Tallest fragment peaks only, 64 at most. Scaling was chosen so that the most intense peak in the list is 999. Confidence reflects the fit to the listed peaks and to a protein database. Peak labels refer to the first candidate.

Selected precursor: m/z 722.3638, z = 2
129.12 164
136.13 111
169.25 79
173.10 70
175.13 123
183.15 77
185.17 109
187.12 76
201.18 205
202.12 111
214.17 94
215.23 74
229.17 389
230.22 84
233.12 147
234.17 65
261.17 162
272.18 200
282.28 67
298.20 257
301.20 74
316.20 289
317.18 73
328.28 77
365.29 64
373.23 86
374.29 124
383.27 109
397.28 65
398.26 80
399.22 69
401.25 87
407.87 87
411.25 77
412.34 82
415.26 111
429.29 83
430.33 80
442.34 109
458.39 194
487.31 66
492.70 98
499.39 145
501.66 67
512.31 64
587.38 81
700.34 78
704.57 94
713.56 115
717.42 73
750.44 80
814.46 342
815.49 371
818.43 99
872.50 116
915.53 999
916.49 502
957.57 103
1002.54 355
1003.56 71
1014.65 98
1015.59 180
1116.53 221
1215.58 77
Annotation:
* 175.13 = y1
* 201.18 = a2
* 229.17 = b2
* 272.18 = y2
* 328.28 = b3
* 442.34 = y4 or b4
* 458.39 = y8^2+
* 499.39 = y5
* 512.31 = b5-NH3
* 700.34 = y6-NH3
* 713.56 = precursor-H2O^2+
* 717.42 = y6
* 818.43 = y7
* 915.53 = y8
* 916.49 = y8 M+1
* 1002.54 = y9
* 1003.56 = y9 M+1
* 1116.53 = y10
* 1215.58 = y11
Sequences that fit:
#1 IDVNSPTW(+31.99)GGLPR - 90%
Elemental formula: C63H98N18O21
Explained intensity: 45%
Bonds covered: 9 of 12
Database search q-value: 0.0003
Observed mass: 1442.713 Da
Stretches of unproven order: I1-D2, G9-L11

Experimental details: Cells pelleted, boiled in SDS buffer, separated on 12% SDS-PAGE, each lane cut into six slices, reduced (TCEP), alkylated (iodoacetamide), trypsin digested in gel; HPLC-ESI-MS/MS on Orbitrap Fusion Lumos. Sample details: organism: Salmonella enterica serovar Typhimurium; material: cells; medium: M9CA medium with glucose. The enzyme used for digestion was trypsin. The measurements were made on Orbitrap Fusion Lumos. Fragments were measured at unit resolution, so match them within 0.5 m/z.